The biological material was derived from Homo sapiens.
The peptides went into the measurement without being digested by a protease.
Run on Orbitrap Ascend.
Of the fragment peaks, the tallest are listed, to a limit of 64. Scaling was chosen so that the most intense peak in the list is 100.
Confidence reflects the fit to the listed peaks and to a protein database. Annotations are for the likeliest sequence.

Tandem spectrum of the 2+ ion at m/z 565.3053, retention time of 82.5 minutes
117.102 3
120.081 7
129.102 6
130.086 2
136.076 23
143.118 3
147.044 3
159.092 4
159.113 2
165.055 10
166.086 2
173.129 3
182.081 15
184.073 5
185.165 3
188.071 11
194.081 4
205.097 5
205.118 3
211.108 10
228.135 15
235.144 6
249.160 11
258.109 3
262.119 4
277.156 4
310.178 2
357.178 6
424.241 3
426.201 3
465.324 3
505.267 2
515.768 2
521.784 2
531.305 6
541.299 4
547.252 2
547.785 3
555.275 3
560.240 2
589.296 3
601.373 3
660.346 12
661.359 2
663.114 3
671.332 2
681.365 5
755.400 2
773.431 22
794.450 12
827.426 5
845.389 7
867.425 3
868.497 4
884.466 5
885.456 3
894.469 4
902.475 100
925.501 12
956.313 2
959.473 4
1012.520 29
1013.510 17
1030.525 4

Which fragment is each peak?
902.475 [y7] | 1012.520 [y8-H2O] | 773.431 [y6] | 1013.510 [y8-NH3] | 228.135 [b2] | 660.346 [y5] | 211.108 [b2-NH3] | 531.305 [y4] | 357.178 [b3] | 884.466 [y7-H2O] | 205.097 [y1] | 262.119 [y2] | 159.092 [imm. W] | 868.497 [b7] | 1030.525 [y8] | 258.109 [internal QE] | 515.768 [y8++] | 755.400 [b6]

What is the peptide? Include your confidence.
VQELERIGW, very high, 99%